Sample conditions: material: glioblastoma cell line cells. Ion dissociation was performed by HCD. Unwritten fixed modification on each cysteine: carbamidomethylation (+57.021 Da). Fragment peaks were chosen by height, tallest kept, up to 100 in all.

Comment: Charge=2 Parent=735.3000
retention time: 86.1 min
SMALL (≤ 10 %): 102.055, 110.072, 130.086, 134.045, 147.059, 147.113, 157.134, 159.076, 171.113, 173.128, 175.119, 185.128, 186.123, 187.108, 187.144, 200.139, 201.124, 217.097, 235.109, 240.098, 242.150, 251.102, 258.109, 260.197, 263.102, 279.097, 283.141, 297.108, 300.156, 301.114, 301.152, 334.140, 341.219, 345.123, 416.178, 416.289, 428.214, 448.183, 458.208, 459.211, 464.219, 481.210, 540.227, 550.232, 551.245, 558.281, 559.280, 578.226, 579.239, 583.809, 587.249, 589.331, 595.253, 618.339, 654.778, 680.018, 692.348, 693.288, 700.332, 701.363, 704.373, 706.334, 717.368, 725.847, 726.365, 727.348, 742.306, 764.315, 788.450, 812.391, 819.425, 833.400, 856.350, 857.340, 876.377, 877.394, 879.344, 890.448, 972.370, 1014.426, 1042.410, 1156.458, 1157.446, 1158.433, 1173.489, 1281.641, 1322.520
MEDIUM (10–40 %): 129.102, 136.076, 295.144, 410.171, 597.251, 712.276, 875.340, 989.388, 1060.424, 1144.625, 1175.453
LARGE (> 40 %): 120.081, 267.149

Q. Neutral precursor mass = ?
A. With 1.00728 as the proton mass, (m/z − 1.00728) × 2 = 1468.585 Da.

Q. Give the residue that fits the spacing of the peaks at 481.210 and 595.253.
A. The gap equals 114.043 and corresponds to asparagine (N), which has a residue mass of 114.043.

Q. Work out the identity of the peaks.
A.
y1 +D	134.045
y2 +Y	297.108
y4 +KD	540.227
y5 +G	597.251
y6 +D	712.276
y7 +Y	875.340
y8 +N	989.388
y9 +A	1060.424
y10 +D	1175.453
y11 +F	1322.520
b2 +FF	295.144
b3 +D	410.171
b4 +A	481.210
b5 +N	595.253
b10	1173.489
b10 2+	587.249
y2-H2O	279.097
y5-H2O	579.239
y7-H2O	857.340
y8-NH3	972.370
y9-H2O	1042.410
y10-H2O	1157.446
y10-NH3	1158.433
b5-NH3	578.226
b10-NH3	1156.458
a2	267.149
int GK	186.123
int FD-CO	235.109
int FD	263.102
int DAN	301.114
int DGK	301.152
int FDA	334.140
int DGKD	416.178
int FDAN	448.183
immonium F	120.081
immonium Y	136.076

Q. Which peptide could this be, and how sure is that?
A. FFDANYDGKDYD (confidence 0.99)